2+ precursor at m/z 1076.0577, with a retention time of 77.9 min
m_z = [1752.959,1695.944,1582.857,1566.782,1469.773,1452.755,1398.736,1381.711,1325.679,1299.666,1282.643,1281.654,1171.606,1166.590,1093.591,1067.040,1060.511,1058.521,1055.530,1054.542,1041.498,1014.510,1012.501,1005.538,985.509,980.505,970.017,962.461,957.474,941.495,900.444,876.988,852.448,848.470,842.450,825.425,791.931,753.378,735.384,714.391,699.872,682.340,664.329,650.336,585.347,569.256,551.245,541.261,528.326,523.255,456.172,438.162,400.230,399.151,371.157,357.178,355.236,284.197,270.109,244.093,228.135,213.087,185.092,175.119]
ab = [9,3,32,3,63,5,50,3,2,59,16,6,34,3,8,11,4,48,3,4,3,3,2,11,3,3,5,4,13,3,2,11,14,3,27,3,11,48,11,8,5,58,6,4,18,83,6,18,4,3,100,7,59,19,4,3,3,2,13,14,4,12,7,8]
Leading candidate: (+26)-DAGEGLLAVQITDQEGKPQR
How sure: 90%
Alternatives: n/a
Mods: an acetaldehyde adduct on the N-terminus; Monoisotopic mass: 2150.0968 Da; Precursor mass error: +1.9 ppm; Matched intensity: 95%; Cleavages seen: 18 of 19; Measured neutral mass: 2150.101 Da; Residues whose order the peaks leave open: P18-Q19
Ion assignments: y1 (175.119); y3 (400.230); y4 (528.326); y5 (585.347); y6 (714.391); y7 (842.450); y8 (957.474); y9 (1058.521); y10 (1171.606); y11 (1299.666); y11^2 (650.336); y12 (1398.736); y12^2 (699.872); y13 (1469.773); y13^2 (735.384); y14 (1582.857); y14^2 (791.931); y15 (1695.944); y15^2 (848.470); y16 (1752.959); y16^2 (876.988); y18^2 (970.017); y19^2 (1005.538); b2 (213.087); b3 (270.109); b4 (399.151); b5 (456.172); b6 (569.256); b7 (682.340); b8 (753.378); b9 (852.448); b10 (980.505); b11 (1093.591); y7-17 (825.425); y9-17 (1041.498); y11-18 (1281.654); y11-17 (1282.643); y12-17 (1381.711); y13-17 (1452.755); b5-18 (438.162); b6-18 (551.245); b7-18 (664.329); a2 (185.092); a4 (371.157); a6 (541.261); VQ internal (228.135); DQ internal (244.093); GLL internal (284.197); GLLA internal (355.236); GEGL internal (357.178)

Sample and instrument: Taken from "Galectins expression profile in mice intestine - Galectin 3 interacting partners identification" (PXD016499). The biological material was derived from Mus musculus. Conditions of this sample: strain: C57BL/6; material: jejunum enterocytes. The digestion used trypsin. Fragmentation used: HCD.